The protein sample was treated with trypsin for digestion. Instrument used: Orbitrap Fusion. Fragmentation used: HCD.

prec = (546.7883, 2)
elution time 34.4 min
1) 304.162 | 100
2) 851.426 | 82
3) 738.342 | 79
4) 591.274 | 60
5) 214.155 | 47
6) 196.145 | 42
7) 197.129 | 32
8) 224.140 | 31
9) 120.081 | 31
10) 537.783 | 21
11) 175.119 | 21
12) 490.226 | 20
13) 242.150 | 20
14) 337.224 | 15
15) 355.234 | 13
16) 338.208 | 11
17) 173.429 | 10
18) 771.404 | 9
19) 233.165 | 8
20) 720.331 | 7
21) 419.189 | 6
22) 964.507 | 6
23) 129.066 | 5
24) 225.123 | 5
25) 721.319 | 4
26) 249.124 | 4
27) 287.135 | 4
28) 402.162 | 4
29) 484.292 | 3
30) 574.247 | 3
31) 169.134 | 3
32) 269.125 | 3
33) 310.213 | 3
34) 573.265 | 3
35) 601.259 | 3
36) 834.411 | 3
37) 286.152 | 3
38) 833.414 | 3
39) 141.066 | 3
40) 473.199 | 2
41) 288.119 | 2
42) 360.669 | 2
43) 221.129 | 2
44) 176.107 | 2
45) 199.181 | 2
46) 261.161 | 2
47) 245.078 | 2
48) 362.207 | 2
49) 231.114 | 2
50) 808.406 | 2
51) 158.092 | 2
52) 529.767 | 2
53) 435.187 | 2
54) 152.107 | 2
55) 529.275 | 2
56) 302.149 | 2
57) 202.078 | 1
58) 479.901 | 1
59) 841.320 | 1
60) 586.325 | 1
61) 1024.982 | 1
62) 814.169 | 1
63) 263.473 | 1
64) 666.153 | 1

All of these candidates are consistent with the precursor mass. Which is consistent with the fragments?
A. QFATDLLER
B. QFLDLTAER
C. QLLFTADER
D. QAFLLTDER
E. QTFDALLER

C = QLLFTADER.

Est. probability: 0.99
Interpreted peaks:
- immonium F, 120.081
- y_1-NH3, 158.092
- y_1, 175.119
- a_2, 214.155
- internal FT-CO, 221.129
- b_2-H2O, 224.140
- b_2-NH3, 225.123
- internal FT-H2O, 231.114
- internal LF-CO, 233.165
- b_2, 242.150
- internal DE, 245.078
- internal FT, 249.124
- internal LF, 261.161
- y_2-H2O, 286.152
- y_2-NH3, 287.135
- internal TAD, 288.119
- y_2, 304.162
- b_3-H2O, 337.224
- b_3-NH3, 338.208
- b_3, 355.234
- y_6-H2O++, 360.669
- internal LFT, 362.207
- y_3-NH3, 402.162
- y_3, 419.189
- internal FTAD, 435.187
- y_4-NH3, 473.199
- b_4-H2O, 484.292
- y_4, 490.226
- parent-H2O++, 537.783
- y_5-H2O, 573.265
- y_5-NH3, 574.247
- b_5-NH3, 586.325
- y_5, 591.274
- y_6-H2O, 720.331
- y_6-NH3, 721.319
- y_6, 738.342
- b_7-H2O, 771.404
- y_7-H2O, 833.414
- y_7-H2O iso1, 834.411
- y_7, 851.426
- y_8, 964.507